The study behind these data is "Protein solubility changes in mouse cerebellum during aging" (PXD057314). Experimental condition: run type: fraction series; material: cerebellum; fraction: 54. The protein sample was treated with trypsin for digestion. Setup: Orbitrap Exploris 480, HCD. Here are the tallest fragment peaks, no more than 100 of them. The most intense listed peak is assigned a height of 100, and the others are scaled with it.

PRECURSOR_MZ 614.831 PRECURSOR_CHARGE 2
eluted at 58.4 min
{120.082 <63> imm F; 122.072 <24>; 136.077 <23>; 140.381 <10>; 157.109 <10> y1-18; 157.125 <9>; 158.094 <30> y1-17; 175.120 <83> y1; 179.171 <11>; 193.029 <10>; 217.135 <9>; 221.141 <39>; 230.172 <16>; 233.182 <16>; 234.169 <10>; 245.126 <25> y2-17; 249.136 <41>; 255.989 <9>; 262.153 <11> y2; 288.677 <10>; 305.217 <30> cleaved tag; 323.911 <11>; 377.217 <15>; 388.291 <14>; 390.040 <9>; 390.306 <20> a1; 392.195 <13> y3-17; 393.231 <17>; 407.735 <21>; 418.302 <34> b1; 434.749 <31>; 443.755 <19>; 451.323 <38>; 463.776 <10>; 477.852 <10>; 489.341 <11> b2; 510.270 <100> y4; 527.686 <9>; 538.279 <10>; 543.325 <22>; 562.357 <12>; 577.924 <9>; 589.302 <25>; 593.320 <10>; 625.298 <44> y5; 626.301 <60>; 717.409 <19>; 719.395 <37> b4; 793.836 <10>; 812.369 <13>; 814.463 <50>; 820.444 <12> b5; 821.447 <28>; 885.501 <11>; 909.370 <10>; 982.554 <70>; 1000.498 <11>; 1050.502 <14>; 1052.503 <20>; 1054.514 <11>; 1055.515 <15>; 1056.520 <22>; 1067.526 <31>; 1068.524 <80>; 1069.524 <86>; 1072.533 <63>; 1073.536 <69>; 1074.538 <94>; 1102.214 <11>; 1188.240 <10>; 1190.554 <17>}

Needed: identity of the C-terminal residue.
R = arginine.

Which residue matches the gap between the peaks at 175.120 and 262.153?
That is a gap of 87.033, so it matches serine (S) (residue mass 87.032).

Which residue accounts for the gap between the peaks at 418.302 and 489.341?
For a gap of 71.039, the match is alanine (A), with residue mass 71.037.

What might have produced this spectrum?
[TMTpro]-IADDTFSR
Match confidence: firm